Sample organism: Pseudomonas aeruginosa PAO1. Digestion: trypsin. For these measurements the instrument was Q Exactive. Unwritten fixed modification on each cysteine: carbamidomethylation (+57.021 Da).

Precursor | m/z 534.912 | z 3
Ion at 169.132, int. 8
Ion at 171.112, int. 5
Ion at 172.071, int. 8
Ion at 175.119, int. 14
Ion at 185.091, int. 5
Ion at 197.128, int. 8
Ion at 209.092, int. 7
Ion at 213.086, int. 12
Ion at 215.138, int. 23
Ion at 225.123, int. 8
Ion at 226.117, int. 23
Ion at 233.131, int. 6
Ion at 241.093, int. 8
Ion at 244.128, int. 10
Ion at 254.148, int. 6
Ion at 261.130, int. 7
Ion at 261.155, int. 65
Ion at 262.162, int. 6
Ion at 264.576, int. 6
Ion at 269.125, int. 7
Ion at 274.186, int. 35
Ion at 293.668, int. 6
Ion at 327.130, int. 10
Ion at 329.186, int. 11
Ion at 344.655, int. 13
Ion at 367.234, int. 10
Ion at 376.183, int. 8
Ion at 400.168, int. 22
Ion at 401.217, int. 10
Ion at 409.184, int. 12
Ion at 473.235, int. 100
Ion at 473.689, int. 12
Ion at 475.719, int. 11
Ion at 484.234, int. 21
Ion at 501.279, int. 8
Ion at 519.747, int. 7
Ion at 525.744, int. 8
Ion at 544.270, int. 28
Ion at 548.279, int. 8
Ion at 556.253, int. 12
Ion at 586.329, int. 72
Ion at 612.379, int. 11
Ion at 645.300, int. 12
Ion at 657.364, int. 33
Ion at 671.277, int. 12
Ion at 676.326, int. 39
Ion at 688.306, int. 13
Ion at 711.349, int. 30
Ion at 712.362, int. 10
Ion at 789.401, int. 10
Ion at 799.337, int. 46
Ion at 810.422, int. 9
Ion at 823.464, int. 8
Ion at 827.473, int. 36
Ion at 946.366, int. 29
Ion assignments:
- y(2)+, 261.155
- y(3)+, 376.183
- y(4)+, 473.235
- y(5)+, 544.270
- y(6)+, 657.364
- y(6)++, 329.186
- b(4)+, 409.184
- b(5)+, 556.253
- b(6)+, 671.277
- b(7)+, 799.337
- b(7)++, 400.168
- b(8)+, 946.366
- b(8)++, 473.689
- a(3)+, 244.128
- int(PD-CO), 185.091
- int(PD), 213.086
- int(PDN), 327.130
Proposed sequence: DGVHFDQM[+15.9949]IAPDNK (0.99)
Modified residues: oxidation on M8 | Chemical formula: C68H103N19O24S | Theoretical neutral mass: 1601.7144 Da | Share of listed intensity explained: 44% | Backbone bonds with an ion: 9 of 13 | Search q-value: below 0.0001 | From protein: Insulin-cleaving metalloproteinase outer membrane protein (icmP, Q9HW32) | Organism: Pseudomonas aeruginosa